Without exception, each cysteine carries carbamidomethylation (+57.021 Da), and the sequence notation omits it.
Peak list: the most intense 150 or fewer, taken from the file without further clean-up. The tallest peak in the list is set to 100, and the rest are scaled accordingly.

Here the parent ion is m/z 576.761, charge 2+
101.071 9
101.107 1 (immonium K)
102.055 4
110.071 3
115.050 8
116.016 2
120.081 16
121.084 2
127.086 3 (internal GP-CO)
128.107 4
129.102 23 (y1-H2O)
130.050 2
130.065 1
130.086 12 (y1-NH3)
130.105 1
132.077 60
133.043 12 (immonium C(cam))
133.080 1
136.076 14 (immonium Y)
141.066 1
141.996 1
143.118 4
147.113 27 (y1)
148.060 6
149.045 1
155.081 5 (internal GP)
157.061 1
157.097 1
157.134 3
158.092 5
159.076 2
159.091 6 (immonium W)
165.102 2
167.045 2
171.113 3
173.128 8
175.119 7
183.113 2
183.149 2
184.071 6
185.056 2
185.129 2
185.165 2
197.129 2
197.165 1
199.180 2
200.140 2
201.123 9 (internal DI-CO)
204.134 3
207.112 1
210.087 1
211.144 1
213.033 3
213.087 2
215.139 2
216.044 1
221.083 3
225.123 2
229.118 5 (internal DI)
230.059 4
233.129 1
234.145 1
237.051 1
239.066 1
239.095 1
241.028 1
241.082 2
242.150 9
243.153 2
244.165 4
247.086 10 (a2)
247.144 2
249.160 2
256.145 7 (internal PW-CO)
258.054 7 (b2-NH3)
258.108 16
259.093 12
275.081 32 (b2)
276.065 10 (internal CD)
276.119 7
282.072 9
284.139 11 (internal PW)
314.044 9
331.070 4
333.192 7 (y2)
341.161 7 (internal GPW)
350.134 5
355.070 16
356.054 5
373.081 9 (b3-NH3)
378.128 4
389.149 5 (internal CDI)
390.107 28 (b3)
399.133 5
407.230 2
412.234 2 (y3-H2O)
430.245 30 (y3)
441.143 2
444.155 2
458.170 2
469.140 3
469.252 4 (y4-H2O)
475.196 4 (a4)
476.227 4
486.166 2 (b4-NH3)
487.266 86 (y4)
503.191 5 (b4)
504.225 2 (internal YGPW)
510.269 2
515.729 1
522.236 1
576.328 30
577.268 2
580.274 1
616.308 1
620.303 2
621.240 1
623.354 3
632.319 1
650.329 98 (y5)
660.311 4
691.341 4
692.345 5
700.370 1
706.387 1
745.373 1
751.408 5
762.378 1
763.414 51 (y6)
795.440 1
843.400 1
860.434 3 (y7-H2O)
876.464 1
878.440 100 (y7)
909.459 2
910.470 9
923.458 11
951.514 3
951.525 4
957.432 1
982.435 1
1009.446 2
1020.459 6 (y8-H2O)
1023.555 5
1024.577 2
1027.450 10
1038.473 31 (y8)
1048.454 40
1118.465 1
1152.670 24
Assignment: NCDIYGPWK, probability 99%
Modified residues: only the fixed ones
Elemental formula: C52H73N13O15S
Monoisotopic mass: 1151.5070 Da
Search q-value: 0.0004
Order taken from the database: none

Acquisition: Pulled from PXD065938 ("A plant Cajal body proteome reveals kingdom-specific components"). Sample organism: Nicotiana benthamiana. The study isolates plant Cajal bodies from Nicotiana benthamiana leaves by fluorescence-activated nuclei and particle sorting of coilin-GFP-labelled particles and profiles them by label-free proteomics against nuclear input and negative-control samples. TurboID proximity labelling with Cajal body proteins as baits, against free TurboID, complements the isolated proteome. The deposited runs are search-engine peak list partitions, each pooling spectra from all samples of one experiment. Sample details: material: leaf nuclear fractions and isolated Cajal bodies; extract: fluorescence-activated sorted nuclei and particles, crosslink reversed; method: label-free, Orbitrap Exploris 480, top20 HCD; pooled peak list. Proteins were cut into peptides with trypsin. Processing: isotope clusters collapsed and converted to charge 1; other peaks left as measured.